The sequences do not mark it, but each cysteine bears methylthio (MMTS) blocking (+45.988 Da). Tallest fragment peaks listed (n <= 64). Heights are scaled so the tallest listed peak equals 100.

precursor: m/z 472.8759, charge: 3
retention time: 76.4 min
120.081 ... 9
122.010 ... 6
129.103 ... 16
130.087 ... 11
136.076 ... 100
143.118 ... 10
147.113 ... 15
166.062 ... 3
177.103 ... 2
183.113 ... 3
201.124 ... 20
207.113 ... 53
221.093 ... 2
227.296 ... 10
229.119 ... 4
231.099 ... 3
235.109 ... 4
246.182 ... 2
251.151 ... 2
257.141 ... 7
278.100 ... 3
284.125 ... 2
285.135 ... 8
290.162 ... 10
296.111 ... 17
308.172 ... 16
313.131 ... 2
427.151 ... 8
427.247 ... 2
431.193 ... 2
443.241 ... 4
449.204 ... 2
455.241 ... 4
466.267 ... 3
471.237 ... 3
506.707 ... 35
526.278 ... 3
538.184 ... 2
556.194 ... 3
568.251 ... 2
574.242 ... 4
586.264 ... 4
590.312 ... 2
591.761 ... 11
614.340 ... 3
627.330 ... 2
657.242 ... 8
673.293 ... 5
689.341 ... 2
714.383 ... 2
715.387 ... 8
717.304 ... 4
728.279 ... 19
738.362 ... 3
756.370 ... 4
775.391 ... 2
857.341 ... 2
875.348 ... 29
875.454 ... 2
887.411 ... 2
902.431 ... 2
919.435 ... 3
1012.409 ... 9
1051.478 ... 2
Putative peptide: AYGIHFATEMCK
Confidence: 0.99
Theoretical neutral mass: 1415.6036 Da | Mass error: +1.6 ppm | Intensity explained: 75% | Cleavages seen: 10 of 11 | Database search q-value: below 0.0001 | Observed mass: 1415.606 Da | Order not fixed by the main ion series: G3-I4
Fragment assignments:
  147.11 y1
  296.11 y2
  427.15 y3
  556.19 y4
  657.24 y5
  728.28 y6
  875.35 y7
  1012.41 y8
  506.71 y8++
  591.76 y10++
  673.29 y11++
  235.11 b2
  689.34 b6
  129.10 y1-H2O
  130.09 y1-NH3
  278.10 y2-H2O
  538.18 y4-H2O
  857.34 y7-H2O
  207.11 a2
  221.09 internal-YG
  231.10 internal-TE
  251.15 internal-IH
  257.14 internal-HF-CO
  285.14 internal-HF
  308.17 internal-GIH
  449.20 internal-FATE
  455.24 internal-GIHF
  471.24 internal-YGIH
  120.08 imm. F
  136.08 imm. Y

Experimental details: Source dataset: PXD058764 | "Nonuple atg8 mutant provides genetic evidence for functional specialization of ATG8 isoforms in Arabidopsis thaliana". Sample from Arabidopsis thaliana. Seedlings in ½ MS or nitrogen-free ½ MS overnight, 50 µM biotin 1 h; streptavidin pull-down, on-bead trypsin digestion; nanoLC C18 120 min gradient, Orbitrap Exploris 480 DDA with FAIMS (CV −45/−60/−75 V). The sample: strain: Col-0; material: seedlings, 7-day-old; extract: streptavidin pull-down of biotinylated proteins, on-bead trypsin digest. Proteins were subjected to digestion with trypsin. Instrument: Orbitrap Exploris 480; fragmentation: HCD.